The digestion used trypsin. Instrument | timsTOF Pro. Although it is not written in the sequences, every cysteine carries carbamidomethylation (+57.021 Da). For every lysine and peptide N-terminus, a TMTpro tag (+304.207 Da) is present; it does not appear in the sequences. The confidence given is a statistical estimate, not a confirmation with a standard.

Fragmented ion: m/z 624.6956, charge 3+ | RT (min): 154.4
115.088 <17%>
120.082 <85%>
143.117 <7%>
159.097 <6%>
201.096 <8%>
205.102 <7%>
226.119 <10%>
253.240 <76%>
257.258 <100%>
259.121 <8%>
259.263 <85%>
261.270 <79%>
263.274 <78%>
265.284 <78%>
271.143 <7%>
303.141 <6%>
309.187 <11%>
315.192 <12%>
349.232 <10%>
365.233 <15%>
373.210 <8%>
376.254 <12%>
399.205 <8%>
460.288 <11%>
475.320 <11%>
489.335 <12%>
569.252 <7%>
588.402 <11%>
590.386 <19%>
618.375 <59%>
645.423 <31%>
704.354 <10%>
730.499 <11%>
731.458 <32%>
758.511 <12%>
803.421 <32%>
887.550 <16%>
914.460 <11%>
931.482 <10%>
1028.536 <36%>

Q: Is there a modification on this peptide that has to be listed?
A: None to report.

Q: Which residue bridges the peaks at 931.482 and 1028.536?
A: gap=97.054; residue=proline (P); residue mass=97.053

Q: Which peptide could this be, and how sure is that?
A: {"ALELLPQVEDVVSR": 0.99}

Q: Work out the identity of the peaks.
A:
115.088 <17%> [n/a]
120.082 <85%> [n/a]
143.117 <7%> [n/a]
159.097 <6%> [n/a]
201.096 <8%> [n/a]
205.102 <7%> [n/a]
226.119 <10%> [n/a]
253.240 <76%> [n/a]
257.258 <100%> [n/a]
259.121 <8%> [n/a]
259.263 <85%> [n/a]
261.270 <79%> [n/a]
263.274 <78%> [n/a]
265.284 <78%> [n/a]
271.143 <7%> [n/a]
303.141 <6%> [n/a]
309.187 <11%> [n/a]
315.192 <12%> [n/a]
349.232 <10%> [n/a]
365.233 <15%> [n/a]
373.210 <8%> [n/a]
376.254 <12%> [b1]
399.205 <8%> [n/a]
460.288 <11%> [y4]
475.320 <11%> [n/a]
489.335 <12%> [b2]
569.252 <7%> [internal PQVED]
588.402 <11%> [n/a]
590.386 <19%> [a3]
618.375 <59%> [b3]
645.423 <31%> [n/a]
704.354 <10%> [y6]
730.499 <11%> [n/a]
731.458 <32%> [b4]
758.511 <12%> [n/a]
803.421 <32%> [y7]
887.550 <16%> [n/a]
914.460 <11%> [y8-NH3]
931.482 <10%> [y8]
1028.536 <36%> [y9]

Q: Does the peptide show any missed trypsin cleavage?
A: Zero.

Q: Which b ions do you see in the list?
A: b1, b2, b3 and b4.